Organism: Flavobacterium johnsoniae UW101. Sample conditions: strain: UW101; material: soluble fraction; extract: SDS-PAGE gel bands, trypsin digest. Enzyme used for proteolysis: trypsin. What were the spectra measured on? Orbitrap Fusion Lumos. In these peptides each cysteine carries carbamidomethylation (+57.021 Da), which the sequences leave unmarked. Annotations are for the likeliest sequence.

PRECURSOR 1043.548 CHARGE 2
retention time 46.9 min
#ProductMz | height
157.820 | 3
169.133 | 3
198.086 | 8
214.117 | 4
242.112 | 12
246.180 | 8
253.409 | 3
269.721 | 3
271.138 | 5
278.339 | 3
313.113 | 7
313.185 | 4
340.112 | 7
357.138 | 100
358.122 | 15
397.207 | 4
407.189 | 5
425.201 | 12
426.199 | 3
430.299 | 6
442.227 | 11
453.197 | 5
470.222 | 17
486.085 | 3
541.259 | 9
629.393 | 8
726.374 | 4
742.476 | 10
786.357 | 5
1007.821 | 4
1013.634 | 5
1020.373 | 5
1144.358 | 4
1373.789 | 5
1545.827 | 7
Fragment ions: 246.180 [y2 +VK]; 430.299 [y4 +AI]; 629.393 [y6 +AQ]; 742.476 [y7 +L]; 1013.634 [y10 +ATV]; 1373.789 [y14]; 1545.827 [y16 +GD]; 242.112 [b2 +[Delta:H(2)C(2)]-TN]; 357.138 [b3 +D]; 470.222 [b4 +L]; 541.259 [b5 +A]; 340.112 [b3-NH3]; 453.197 [b4-NH3]; 214.117 [a2]; 442.227 [a4]; 271.138 [int. AQA]; 313.185 [int. LAQ]
Candidate: [Delta:H(2)C(2)]-TNDLAGDGTTTATVLAQAIVK
Chance of being right: 85%
Modified residues: an acetaldehyde adduct on the N-terminus
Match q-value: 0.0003
Protein: Chaperonin GroEL (groEL, A5FIV1)
Species: Flavobacterium johnsoniae
Precursor neutral mass: 2085.081 Da
Order taken from the database: T1-N2, G6-D7, G8-T11, A12-V14, A16-Q17, A18-I19, V20-K21